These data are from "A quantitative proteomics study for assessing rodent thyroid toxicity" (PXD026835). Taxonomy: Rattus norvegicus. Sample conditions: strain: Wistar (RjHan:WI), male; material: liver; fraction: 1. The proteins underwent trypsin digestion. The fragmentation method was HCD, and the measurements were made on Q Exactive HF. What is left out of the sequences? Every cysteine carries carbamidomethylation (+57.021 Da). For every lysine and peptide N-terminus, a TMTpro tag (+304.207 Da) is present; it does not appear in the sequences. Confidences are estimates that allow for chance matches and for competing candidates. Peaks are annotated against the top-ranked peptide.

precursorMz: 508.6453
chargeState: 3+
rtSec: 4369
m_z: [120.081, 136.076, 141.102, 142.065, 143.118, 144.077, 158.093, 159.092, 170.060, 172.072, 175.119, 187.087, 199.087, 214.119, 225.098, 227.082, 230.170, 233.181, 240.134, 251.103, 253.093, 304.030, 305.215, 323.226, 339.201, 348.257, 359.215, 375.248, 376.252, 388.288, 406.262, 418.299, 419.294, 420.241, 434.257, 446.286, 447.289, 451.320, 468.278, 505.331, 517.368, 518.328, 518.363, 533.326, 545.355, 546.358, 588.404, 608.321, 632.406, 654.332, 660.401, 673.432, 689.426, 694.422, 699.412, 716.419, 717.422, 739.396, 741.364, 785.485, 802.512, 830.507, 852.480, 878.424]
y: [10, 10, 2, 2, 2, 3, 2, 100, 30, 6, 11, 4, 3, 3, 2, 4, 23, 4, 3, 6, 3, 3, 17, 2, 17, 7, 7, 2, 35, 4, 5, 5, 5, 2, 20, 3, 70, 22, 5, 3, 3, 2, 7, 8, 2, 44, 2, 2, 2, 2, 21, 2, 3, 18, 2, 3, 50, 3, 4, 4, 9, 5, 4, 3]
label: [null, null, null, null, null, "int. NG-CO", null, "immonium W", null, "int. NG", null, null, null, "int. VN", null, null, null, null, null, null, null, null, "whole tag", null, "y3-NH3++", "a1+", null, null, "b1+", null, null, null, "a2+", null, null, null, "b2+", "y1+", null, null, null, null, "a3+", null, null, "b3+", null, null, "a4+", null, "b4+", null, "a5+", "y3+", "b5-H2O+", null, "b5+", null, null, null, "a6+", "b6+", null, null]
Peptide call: AAVNGLWGK (0.99)
Chemical formula: C58[13C]14H116N14[15N]4O17
Calculated monoisotopic mass: 1522.9117 Da
Error: +1.6 ppm
Explained intensity: 66%
Backbone bonds with an ion: 7 of 8
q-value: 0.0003
Neutral mass: 1522.914 Da